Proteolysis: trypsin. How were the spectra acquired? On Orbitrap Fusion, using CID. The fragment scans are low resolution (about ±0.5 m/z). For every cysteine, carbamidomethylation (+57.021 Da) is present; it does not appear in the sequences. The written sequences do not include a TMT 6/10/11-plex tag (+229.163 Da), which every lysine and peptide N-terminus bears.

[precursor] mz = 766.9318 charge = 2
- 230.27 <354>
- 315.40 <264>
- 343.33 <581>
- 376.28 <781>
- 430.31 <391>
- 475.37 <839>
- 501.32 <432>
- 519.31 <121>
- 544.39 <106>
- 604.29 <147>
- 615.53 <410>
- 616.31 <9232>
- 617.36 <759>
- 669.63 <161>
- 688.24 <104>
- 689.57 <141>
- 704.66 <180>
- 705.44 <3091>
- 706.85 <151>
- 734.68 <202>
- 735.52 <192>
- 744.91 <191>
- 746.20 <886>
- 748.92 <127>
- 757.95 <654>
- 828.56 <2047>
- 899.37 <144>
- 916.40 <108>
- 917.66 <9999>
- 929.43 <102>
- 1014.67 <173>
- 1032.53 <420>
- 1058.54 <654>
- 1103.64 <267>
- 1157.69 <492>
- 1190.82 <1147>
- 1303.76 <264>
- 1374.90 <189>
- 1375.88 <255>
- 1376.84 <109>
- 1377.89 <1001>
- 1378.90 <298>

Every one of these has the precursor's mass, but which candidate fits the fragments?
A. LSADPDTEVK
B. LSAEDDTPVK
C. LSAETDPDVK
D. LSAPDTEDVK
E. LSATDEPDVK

Candidate A. The matched b and y ions number 16 for A, 11 for B, 10 for C, 10 for D and 10 for E.

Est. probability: 99%
Explained peaks:
  315.40 a1
  343.33 b1
  376.28 y1
  430.31 b2
  475.37 y2
  501.32 b3
  616.31 b4
  617.36 b4 M+1
  705.44 y4
  757.95 precursor-H2O++
  828.56 b6
  917.66 y6
  1032.53 y7
  1058.54 b8
  1103.64 y8
  1157.69 b9
  1190.82 y9